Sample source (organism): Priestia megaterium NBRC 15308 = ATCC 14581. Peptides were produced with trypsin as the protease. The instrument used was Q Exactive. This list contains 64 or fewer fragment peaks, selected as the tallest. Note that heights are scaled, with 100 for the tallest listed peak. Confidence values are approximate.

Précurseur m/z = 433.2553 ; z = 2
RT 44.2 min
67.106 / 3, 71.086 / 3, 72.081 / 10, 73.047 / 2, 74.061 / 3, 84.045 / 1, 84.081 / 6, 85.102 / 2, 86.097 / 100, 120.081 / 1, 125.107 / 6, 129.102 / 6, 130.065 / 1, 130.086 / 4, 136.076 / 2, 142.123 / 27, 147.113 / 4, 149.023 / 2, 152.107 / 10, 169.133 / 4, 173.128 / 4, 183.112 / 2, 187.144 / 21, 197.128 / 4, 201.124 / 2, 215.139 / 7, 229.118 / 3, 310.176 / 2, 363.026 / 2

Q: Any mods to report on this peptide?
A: No.

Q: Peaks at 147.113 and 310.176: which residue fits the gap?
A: The gap comes to 163.063. The residue that fits is tyrosine (Y), residue mass 163.063.

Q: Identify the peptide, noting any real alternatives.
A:
1. LTVELYK: 85%
2. none of these: 15%

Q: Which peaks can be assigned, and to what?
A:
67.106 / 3 unknown, 71.086 / 3 unknown, 72.081 / 10 Imm-V, 73.047 / 2 unknown, 74.061 / 3 Imm-T, 84.045 / 1 Imm-E-H2O, 84.081 / 6 Imm-K-NH3, 85.102 / 2 unknown, 86.097 / 100 Imm-L/I, 120.081 / 1 unknown, 125.107 / 6 unknown, 129.102 / 6 y1-H2O, 130.065 / 1 unknown, 130.086 / 4 y1-NH3, 136.076 / 2 Imm-Y, 142.123 / 27 unknown, 147.113 / 4 y1, 149.023 / 2 unknown, 152.107 / 10 unknown, 169.133 / 4 unknown, 173.128 / 4 internal TV-CO, 183.112 / 2 internal TV-H2O, 187.144 / 21 a2, 197.128 / 4 b2-H2O, 201.124 / 2 internal TV, 215.139 / 7 b2, 229.118 / 3 internal VE, 310.176 / 2 y2, 363.026 / 2 unknown

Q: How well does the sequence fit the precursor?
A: m/z (calc) = 433.2551; error = +0.4 ppm.

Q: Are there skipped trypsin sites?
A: Missed cleavages: none.

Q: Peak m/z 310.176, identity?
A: m/z 310.176 = y2; the last 2 residues (YK), charge 1+.